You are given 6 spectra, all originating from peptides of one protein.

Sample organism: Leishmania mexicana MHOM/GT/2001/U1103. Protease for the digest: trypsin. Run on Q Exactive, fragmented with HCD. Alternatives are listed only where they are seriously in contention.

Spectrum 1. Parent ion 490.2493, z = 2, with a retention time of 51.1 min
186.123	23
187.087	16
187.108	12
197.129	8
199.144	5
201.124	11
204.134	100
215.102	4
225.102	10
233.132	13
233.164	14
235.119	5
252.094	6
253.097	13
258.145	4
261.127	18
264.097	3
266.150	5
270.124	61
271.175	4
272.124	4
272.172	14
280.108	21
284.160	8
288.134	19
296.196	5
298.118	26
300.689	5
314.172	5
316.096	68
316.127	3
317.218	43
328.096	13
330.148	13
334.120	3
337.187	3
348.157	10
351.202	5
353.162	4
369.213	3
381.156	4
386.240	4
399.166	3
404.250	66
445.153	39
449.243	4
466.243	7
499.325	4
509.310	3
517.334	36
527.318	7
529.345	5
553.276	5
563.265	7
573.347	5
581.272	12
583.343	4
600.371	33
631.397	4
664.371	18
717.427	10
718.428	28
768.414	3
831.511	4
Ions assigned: y2-18 (186.12) | y2-17 (187.11) | internal LS (201.12) | y2 (204.13) | internal M(ox)L-28 (233.13) | internal SLG (258.15) | internal M(ox)L (261.13) | a2 (288.13) | b2-18 (298.12) | b2 (316.13) | y3 (317.22) | internal M(ox)LS-18 (330.15) | internal WM(ox) (334.12) | internal M(ox)LS (348.16) | y4-18 (386.24) | b3-64 (399.17) | y4 (404.25) | b3-18 (445.15) | y5-18 (499.33) | y5 (517.33) | y6-64 (600.37) | y6 (664.37)
Best candidate: EWM(ox)LSLGK
P(correct): 0.99

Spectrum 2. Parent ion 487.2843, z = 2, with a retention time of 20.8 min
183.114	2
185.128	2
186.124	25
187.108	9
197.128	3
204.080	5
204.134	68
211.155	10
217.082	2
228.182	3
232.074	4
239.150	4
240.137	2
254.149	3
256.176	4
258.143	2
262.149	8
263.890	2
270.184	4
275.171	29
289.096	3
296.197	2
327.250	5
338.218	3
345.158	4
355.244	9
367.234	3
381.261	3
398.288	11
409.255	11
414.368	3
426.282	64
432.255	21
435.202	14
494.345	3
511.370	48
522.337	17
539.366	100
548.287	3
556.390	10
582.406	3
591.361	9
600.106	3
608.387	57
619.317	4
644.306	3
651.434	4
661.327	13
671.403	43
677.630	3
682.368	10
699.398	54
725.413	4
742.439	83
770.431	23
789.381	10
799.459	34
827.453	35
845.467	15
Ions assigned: internal AL (185.13) | y2-18 (186.12) | y2-17 (187.11) | internal C(cam)A-28 (204.08) | y2 (204.13) | a2 (228.18) | internal C(cam)A (232.07) | b2-17 (239.15) | b2 (256.18) | y3-17 (258.14) | b5^2+ (270.18) | y3 (275.17) | internal C(cam)AG (289.10) | a3 (327.25) | b3-17 (338.22) | internal ALC(cam) (345.16) | b3 (355.24) | a4 (398.29) | b4-17 (409.26) | b4 (426.28) | y4 (435.20) | a5 (511.37) | b5-17 (522.34) | b5 (539.37) | y5 (548.29) | y6 (619.32) | a6 (671.40) | b6-17 (682.37) | b6 (699.40) | a7 (742.44) | b7 (770.43) | a8 (799.46) | b8 (827.45)
Best candidate: RVVALC(cam)AGK
P(correct): 0.99

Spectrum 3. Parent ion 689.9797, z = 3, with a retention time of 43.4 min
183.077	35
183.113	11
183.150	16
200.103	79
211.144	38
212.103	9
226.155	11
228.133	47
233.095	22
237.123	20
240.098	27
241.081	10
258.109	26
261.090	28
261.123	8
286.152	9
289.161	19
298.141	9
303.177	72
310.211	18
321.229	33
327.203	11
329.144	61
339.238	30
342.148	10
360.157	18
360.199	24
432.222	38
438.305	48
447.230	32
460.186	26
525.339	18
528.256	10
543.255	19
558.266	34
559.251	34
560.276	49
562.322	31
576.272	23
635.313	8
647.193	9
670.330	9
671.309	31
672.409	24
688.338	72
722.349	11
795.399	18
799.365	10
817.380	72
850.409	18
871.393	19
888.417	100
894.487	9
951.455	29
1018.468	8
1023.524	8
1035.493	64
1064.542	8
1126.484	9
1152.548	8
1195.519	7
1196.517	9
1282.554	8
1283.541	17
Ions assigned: b2-17 (183.08) | b2 (200.10) | internal IN (228.13) | internal EM-28 (233.10) | internal QE-18 (240.10) | internal QE (258.11) | internal EM (261.09) | y2-17 (286.15) | y2 (303.18) | internal VIN (327.20) | b3 (329.14) | internal EMV-18 (342.15) | internal EMV (360.16) | y3 (432.22) | b4 (460.19) | y4-17 (543.26) | b5 (559.25) | y4 (560.28) | y5-18 (670.33) | y5-17 (671.31) | y5 (688.34) | y6-18 (799.37) | y6 (817.38) | y7-17 (871.39) | y7 (888.42) | y8-17 (1018.47) | y8 (1035.49) | y9 (1195.52) | y9 M+1 (1196.52) | y10 (1282.55)
Best candidate: AQEMVINSC(cam)FAEQQEQR
P(correct): 0.99

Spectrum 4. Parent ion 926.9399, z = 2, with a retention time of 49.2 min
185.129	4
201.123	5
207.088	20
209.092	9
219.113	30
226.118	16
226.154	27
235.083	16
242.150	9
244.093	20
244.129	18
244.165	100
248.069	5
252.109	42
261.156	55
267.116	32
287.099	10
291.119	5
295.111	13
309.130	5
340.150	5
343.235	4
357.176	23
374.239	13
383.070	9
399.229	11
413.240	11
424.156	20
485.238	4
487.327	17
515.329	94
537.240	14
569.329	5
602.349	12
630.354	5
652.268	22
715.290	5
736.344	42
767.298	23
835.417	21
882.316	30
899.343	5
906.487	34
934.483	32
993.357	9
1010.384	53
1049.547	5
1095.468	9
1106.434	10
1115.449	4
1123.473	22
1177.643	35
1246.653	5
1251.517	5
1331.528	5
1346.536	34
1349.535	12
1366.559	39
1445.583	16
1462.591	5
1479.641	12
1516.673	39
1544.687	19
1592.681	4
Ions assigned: b2-17 (235.08) | y2-17 (244.13) | b2 (252.11) | y2 (261.16) | internal NGD (287.10) | b3-18 (291.12) | b3 (309.13) | internal DQL (357.18) | y3 (374.24) | b4 (424.16) | internal DQLQ (485.24) | y4 (487.33) | b5 (537.24) | y5 (602.35) | b6 (652.27) | b7 (767.30) | b8 (882.32) | b9-17 (993.36) | b9 (1010.38) | a10 (1095.47) | b10-17 (1106.43) | b10 (1123.47) | b11 (1251.52) | b12-17 (1349.54) | b12 (1366.56) | b13-17 (1462.59) | b13 (1479.64)
Best candidate: HNGDLDDDQLQDLINK
P(correct): 0.99

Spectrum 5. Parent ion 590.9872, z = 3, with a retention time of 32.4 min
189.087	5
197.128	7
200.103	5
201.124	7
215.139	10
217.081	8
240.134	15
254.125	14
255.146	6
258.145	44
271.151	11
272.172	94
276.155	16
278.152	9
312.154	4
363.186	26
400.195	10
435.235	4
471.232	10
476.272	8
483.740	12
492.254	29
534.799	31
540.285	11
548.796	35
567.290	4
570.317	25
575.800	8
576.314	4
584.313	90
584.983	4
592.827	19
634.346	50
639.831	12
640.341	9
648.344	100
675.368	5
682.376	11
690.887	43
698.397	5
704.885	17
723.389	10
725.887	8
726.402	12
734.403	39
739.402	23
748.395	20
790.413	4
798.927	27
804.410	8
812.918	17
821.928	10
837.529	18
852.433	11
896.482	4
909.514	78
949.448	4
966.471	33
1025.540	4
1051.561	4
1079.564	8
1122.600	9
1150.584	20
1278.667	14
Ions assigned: internal SE-28 (189.09) | internal AQ (200.10) | internal LS (201.12) | internal SE (217.08) | b2-17 (254.13) | y2-18 (258.15) | b2 (271.15) | y2 (276.16) | y3 (363.19) | b3 (400.20) | b7^2+ (435.24) | b4 (471.23) | y4 (476.27) | b8-17^2+ (483.74) | b8^2+ (492.25) | b9-17^2+ (540.29) | b9^2+ (548.80) | b5-17 (567.29) | b10-17^2+ (575.80) | b5 (584.31) | prec-18^3+ (584.98) | b11-17^2+ (639.83) | b11^2+ (648.34) | y6 (675.37) | b12^2+ (704.89) | b6-17 (723.39) | b13-18^2+ (739.40) | b13^2+ (748.40) | b14-17^2+ (804.41) | b14^2+ (812.92) | b7-17 (852.43) | b8-17 (966.47) | b9-17 (1079.56) | b10-17 (1150.58) | b11-17 (1278.67)
Best candidate: NREALRENLAQLSEK
P(correct): 0.99

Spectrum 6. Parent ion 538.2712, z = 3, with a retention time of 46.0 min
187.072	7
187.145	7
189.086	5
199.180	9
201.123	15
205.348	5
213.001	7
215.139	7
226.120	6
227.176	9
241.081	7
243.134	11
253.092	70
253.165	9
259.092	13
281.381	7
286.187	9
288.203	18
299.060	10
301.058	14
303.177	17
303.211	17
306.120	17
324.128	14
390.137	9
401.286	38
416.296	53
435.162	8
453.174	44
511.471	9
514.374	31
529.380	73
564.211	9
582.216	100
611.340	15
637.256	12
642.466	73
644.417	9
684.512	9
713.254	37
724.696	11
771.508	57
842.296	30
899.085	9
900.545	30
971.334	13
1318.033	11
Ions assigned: internal DA (187.07) | internal LL-28 (199.18) | internal EL-28 (215.14) | internal LL (227.18) | internal EE-18 (241.08) | internal EL (243.13) | b2 (253.09) | internal EE (259.09) | y2-17 (286.19) | y2 (303.21) | b3-18 (306.12) | b3 (324.13) | y3 (416.30) | b4-18 (435.16) | b4 (453.17) | y4 (529.38) | b5-18 (564.21) | b5 (582.22) | y5 (642.47) | b6 (713.25) | y6 (771.51) | b7 (842.30) | y7 (900.55) | b8 (971.33)
Best candidate: HDAEEMEELLIRK
P(correct): 0.99

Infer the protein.
Flagellar attachment zone protein 1 conserved domain-containing protein (LMXM_26_1960, E9AYH6).

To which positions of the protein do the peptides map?
EWMLSLGK (50-57), NREALRENLAQLSEK (105-119), RVVALCAGK (232-240), AQEMVINSCFAEQQEQR (299-315), HDAEEMEELLIRK (423-435), HNGDLDDDQLQDLINK (572-587).

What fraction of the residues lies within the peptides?
78/801 residues (10%).